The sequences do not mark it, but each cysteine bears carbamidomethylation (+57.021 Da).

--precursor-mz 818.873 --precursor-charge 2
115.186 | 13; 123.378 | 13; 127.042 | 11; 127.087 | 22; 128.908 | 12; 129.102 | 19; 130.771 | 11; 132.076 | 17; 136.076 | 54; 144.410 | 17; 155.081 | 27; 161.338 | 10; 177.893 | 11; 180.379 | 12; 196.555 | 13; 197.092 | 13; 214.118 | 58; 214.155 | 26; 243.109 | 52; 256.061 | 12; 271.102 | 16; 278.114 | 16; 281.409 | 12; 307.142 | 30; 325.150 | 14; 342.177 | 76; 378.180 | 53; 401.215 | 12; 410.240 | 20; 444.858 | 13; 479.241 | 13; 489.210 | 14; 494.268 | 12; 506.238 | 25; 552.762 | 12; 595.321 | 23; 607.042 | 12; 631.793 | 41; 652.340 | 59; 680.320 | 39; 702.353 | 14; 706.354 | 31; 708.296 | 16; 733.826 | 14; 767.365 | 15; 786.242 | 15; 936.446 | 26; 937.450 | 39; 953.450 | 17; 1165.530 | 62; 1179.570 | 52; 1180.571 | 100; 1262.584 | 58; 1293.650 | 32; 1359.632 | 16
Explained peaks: 401.215 y3+ | 595.321 y5+ | 652.340 y6+ | 767.365 y7+ | 953.450 y8+ | 1165.530 y10+ | 1262.584 y11+ | 631.793 y11++ | 1359.632 y12+ | 680.320 y12++ | 278.114 b3+ | 708.296 internal PPPDWD | 136.076 imm Y
Candidates, best first:
* YGGPPPDWDGPPPER (99%)
Theoretical neutral mass: 1635.7318 Da | Source protein: APOBEC1 complementation factor (A1CF, A0A671WUU6) | Location: 41-55 | Species: Sparus aurata
Likely co-fragmented peptide: VNQIGSVTESLQACK/2 at m/z 817.41, with 214.118 b2+ | 307.142 y2+ | 342.177 b3+ | 378.180 y3+ | 506.238 y4+ | 706.354 y6+ | 936.446 y8+ | 1179.570 y11+

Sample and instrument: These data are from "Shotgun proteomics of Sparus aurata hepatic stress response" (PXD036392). The material is from Sparus aurata. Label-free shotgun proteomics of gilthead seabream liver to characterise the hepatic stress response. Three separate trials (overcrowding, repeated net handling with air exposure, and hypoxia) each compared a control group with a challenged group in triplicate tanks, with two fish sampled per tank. Experimental condition: material: liver; trial: overcrowding; time: 54 days. Digestion: trypsin. Analysis was carried out on Q Exactive.